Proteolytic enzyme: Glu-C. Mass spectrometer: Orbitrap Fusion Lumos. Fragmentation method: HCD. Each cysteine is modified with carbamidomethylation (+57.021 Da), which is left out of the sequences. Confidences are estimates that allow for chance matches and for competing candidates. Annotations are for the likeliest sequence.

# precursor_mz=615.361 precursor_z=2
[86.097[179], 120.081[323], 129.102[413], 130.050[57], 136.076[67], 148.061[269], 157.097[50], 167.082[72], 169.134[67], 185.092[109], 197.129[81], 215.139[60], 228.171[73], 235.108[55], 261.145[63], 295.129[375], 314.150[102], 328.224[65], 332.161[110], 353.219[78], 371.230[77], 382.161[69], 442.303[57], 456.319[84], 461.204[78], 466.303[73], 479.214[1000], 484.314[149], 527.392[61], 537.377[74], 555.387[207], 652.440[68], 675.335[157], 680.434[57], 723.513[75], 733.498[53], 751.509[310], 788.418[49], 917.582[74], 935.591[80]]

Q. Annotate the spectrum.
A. imm L/I = 86.097, imm F = 120.081, y1-H2O = 130.050, y1 = 148.061, int PS-CO = 157.097, int PS-H2O = 167.082, int PV-CO = 169.134, int PS = 185.092, int PV = 197.129, int TL = 215.139, b2 = 228.171, int SF = 235.108, y2 = 295.129, int PSF-H2O = 314.150, int TLL = 328.224, int PSF = 332.161, y3 = 382.161, b4 = 442.303, int KTLL = 456.319, y4-H2O = 461.204, y4 = 479.214, a5 = 527.392, b5-H2O = 537.377, b5 = 555.387, b6 = 652.440, y6 = 675.335, a7 = 723.513, b7-H2O = 733.498, b7 = 751.509, y7 = 788.418, b9-H2O = 917.582, b9 = 935.591

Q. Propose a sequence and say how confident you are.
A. VKTLLPVPSFE (prob. 0.98)

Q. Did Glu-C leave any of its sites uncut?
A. No.

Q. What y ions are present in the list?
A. y1, y2, y3, y4, y6 and y7.

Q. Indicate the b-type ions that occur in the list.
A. b2, b4, b5, b6, b7 and b9.

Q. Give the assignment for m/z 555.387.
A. m/z 555.387 is identified as b5, representing the first 5 residues (VKTLL), charge 1+.